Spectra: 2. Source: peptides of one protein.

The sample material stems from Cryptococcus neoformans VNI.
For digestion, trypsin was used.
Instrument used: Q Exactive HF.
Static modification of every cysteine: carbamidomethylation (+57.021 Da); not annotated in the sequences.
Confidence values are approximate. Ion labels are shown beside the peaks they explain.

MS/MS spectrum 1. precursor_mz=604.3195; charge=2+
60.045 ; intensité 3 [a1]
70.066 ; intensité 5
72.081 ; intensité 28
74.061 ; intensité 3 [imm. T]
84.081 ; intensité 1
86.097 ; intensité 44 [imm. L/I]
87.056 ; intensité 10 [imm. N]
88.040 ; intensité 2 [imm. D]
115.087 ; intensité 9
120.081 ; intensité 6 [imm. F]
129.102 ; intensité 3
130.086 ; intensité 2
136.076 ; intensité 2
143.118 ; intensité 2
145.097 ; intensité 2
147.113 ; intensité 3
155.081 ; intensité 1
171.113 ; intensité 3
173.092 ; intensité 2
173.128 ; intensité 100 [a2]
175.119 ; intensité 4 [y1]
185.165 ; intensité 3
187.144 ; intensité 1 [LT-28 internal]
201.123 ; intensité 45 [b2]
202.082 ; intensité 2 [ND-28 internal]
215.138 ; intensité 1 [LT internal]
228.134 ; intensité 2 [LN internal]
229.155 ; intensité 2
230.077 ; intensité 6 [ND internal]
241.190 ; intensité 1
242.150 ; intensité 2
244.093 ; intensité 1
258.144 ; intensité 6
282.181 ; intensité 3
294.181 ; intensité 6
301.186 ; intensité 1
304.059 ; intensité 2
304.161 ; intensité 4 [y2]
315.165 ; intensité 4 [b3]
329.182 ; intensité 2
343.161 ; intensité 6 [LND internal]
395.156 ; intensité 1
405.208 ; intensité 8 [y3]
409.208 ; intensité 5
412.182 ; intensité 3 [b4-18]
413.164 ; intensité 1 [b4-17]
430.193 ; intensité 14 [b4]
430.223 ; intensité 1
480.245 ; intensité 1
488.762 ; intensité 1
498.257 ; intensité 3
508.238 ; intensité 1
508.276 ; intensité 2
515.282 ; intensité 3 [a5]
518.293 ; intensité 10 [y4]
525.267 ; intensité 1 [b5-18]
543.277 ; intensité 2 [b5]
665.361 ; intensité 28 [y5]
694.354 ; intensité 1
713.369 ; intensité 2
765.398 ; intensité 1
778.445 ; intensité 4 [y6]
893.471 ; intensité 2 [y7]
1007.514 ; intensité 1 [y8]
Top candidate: SLNDIFLTER - 99%
Another precursor seems to contribute: SLGADAWVDFK/2 at m/z 604.80, with y1 147.11, b3 258.14, y2 294.18, b4 329.18, y3 409.21, y4 508.28, y5 694.35

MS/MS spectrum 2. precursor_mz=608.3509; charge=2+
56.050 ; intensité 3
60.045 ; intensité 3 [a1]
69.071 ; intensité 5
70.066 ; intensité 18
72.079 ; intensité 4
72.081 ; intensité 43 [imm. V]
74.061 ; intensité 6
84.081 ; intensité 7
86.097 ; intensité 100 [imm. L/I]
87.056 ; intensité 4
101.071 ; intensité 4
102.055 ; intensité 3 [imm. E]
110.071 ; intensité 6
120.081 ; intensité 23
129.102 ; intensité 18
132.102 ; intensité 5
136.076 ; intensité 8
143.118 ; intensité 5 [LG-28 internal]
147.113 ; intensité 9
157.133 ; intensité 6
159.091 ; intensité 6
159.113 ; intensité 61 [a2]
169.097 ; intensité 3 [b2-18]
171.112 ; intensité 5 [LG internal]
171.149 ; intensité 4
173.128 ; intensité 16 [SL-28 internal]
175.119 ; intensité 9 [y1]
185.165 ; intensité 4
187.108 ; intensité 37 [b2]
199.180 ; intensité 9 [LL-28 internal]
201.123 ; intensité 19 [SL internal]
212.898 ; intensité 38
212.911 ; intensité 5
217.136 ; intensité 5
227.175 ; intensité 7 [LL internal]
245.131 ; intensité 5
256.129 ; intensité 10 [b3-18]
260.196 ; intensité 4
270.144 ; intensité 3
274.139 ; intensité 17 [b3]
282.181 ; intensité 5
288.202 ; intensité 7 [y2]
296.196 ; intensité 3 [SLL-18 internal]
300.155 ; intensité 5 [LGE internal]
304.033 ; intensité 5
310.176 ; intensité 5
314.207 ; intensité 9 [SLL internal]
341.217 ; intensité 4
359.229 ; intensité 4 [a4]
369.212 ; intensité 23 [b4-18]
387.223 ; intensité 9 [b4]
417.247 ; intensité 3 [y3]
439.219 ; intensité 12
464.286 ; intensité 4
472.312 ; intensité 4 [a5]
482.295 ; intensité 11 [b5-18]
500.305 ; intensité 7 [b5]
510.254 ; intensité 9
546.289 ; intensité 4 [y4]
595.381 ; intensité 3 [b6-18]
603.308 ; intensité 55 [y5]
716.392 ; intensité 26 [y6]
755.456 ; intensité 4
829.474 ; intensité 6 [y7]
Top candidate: SVSLLLGEELR - 99%

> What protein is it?
Sulfate adenylyltransferase (MET3, Q8TG24).

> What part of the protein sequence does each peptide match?
SLNDIFLTER (30-39), SVSLLLGEELR (434-444).

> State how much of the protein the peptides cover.
4% of the sequence (21 out of 581 residues).